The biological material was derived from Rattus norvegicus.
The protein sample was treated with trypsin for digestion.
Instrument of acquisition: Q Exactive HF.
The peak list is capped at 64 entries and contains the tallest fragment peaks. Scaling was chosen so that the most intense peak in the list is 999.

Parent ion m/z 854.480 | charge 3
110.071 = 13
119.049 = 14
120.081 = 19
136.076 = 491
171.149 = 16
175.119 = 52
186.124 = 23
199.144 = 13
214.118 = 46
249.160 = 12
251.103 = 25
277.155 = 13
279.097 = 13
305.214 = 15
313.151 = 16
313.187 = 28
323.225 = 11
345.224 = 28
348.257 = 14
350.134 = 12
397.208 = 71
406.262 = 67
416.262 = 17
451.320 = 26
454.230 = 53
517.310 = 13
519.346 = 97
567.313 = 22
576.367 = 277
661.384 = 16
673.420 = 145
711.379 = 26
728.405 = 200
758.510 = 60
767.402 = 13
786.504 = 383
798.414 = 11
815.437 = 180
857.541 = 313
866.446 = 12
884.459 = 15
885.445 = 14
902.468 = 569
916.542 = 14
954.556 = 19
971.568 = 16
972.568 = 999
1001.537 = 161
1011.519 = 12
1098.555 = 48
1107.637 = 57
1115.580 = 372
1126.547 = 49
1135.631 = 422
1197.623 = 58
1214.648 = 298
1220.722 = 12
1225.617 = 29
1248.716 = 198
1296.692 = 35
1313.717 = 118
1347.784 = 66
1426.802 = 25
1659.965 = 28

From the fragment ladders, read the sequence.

Precursor neutral mass is 2560.418 Da (m/z 854.480, charge state 3+).

Series: y; read from: C-terminus; start: water plus a proton (19.018):
y1 175.119: +156.101 = R
y3 345.224: +170.105 = a gap, perhaps A + V, or G + L/I
y4 416.262: +71.038 = A
y5 517.310: +101.048 = T
y7 728.405: +211.095 = a gap, perhaps N + P
y8 815.437: +87.032 = S
y9 902.468: +87.031 = S
y10 1001.537: +99.069 = V
y11 1115.580: +114.043 = N
y12 1214.648: +99.068 = V
y13 1313.717: +99.069 = V
y14 1426.802: +113.085 = L/I
MH+ - last y ion: 1134.62 = a gap, left open

b-ion series, N-terminus onward, starting at 1.007 (a proton):
b1 406.262: +405.255 = T with the terminal +304.21
b2 519.346: +113.084 = L/I
b3 576.367: +57.021 = G
b4 673.420: +97.053 = P
b5 786.504: +113.084 = L/I
b6 857.541: +71.037 = A
b7 972.568: +115.027 = D
b8 1135.631: +163.063 = Y
b9 1248.716: +113.085 = L/I
b10 1347.784: +99.068 = V
b? 1659.965: +312.181 = a gap, left open

The steps fix (tmtpro)-TLGPLADYLVVNVSS<211.095>TA<170.105>R, where a mass stands for residues that they leave open. Read L as L or I.

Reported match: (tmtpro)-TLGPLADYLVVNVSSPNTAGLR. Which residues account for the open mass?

PN accounts for the 211.095 gap (calc. 211.096).
GL accounts for the 170.105 gap (calc. 170.106).
Its calculated mass is 2560.419 Da, and the precursor gives 2560.418.

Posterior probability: 0.99
Ions assigned: 136.076 (imm. Y) | 171.149 (int. VV-CO) | 175.119 (y1) | 186.124 (int. VN-CO) | 199.144 (int. VV) | 214.118 (int. VN) | 249.160 (int. YL-CO) | 251.103 (int. DY-CO) | 277.155 (int. YL) | 279.097 (int. DY) | 305.214 (tag ion) | 313.151 (int. PNT) | 313.187 (int. VVN) | 345.224 (y3) | 350.134 (int. ADY) | 397.208 (int. PLAD) | 406.262 (b1) | 416.262 (y4) | 517.310 (y5) | 519.346 (b2) | 576.367 (b3) | 673.420 (b4) | 711.379 (y7-NH3) | 728.405 (y7) | 758.510 (a5) | 786.504 (b5) | 798.414 (y8-NH3) | 815.437 (y8) | 857.541 (b6) | 884.459 (y9-H2O) | 885.445 (y9-NH3) | 902.468 (y9) | 954.556 (b7-H2O) | 972.568 (b7) | 1001.537 (y10) | 1098.555 (y11-NH3) | 1107.637 (a8) | 1115.580 (y11) | 1135.631 (b8) | 1197.623 (y12-NH3) | 1214.648 (y12) | 1220.722 (a9) | 1248.716 (b9) | 1296.692 (y13-NH3) | 1313.717 (y13) | 1347.784 (b10) | 1426.802 (y14) | 1659.965 (b13)